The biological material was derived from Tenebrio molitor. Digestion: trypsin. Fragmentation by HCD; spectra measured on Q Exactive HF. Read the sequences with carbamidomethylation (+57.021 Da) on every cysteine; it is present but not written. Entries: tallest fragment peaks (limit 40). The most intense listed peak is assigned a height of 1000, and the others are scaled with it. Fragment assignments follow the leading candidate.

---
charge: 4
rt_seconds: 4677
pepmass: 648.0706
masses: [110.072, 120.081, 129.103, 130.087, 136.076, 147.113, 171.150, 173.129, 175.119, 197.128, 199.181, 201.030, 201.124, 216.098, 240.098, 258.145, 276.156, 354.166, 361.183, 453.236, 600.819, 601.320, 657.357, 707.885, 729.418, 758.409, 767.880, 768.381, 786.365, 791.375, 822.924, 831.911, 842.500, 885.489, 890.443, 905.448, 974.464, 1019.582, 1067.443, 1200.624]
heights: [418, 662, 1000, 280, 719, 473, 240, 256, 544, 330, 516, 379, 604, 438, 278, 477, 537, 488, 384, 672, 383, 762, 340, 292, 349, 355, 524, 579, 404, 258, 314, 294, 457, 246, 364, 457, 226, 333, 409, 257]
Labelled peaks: 147.113 y(1) +K | 885.489 y(8) | 1200.624 y(11) +SEV | 600.819 y(11)^2 | 657.357 y(12)^2 +L | 707.885 y(13)^2 +T | 758.409 y(14)^2 +T | 822.924 y(15)^2 +E | 129.103 y(1)-H2O | 130.087 y(1)-NH3 | 354.166 b(3)-NH3 | 110.072 H immonium
Hits:
#1 QIEQESTEETTLSEVSKDLGHTK [0.90]
Mods: none
Intensity explained: 28%
Cleavages seen: 7 of 22
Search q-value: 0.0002
Observed mass: 2588.253 Da